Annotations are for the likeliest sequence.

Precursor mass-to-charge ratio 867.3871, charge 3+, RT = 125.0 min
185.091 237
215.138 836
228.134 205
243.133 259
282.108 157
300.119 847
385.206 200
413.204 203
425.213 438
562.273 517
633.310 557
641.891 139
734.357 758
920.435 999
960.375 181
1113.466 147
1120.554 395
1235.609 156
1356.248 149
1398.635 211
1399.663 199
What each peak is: 425.213 is y3 +SYR | 562.273 is y4 +H | 633.310 is y5 +A | 734.357 is y6 +T | 920.435 is y7 +W | 1120.554 is y9 +SI | 1398.635 is y11 +YD | 243.133 is b2 +LE | 215.138 is a2 | 185.091 is int PS | 282.108 is int PSD-H2O | 300.119 is int PSD | 413.204 is int PSDL
Putative peptide: LEPSDLSEDSEYDSIWTAHSYR
Reliability: 0.90
Modifications: none | Error: +1.7 ppm | Cleavages seen: 8 of 21 | Source protein: Rho guanine nucleotide exchange factor 7 (Arhgef7, Q9ES28) | Protein's organism: Mus musculus | Neutral mass: 2599.139 Da | Order not fixed by the main ion series: L1-E2, P3-E11, Y12-D13, S14-I15, S20-R22

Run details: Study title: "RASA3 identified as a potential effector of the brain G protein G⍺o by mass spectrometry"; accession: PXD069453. Sample from Mus musculus. The study asks whether activated Gαo directly binds effector proteins in the brain. Gαo complexes were immunopurified from mouse brain lysates pretreated with GDP or GTPγS, with control IgG immunoprecipitations as negative controls, in triplicate, and analysed by LC-MS/MS to find proteins enriched with active Gαo. Proteolysis was carried out with trypsin. Source instrument: Q Exactive Plus.